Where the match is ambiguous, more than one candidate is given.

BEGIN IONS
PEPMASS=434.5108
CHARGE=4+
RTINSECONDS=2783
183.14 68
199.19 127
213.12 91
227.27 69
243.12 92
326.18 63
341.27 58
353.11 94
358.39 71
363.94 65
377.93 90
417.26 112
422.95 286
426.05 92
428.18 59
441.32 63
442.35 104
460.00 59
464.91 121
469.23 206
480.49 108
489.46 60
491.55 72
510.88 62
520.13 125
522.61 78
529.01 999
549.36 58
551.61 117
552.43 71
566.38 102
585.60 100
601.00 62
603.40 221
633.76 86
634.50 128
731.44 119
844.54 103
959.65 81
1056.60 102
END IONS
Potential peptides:
1) LINQPLPDLKNVRSK: firm, 99%
Modified residues: none; Calculated mass: 1734.0152 Da; Share of listed intensity explained: 63%; Cleavages seen: 10 of 14; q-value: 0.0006; Taxon: Pogona vitticeps; Neutral mass: 1734.014 Da; Order not fixed by the main ion series: V12-K15
Fragment annotation:
199.19 → a2
227.27 → b2
341.27 → b3
353.11 → y9 3+
422.95 → y7 2+
441.32 → a4
469.23 → b4
480.49 → y8 2+
489.46 → y4
529.01 → y9 2+
549.36 → b5-NH3
566.38 → b5
585.60 → y10 2+
603.40 → y5
633.76 → y11 2+
731.44 → y6
844.54 → y7
959.65 → y8
1056.60 → y9

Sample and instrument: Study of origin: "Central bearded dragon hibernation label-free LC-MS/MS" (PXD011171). Species of origin: Pogona vitticeps. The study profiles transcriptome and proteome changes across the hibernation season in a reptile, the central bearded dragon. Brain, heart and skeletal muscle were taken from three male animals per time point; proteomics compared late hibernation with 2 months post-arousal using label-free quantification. Enzyme: trypsin. Instrument = Orbitrap Fusion Lumos. Fragment masses are of low resolution, good to about 0.5 m/z.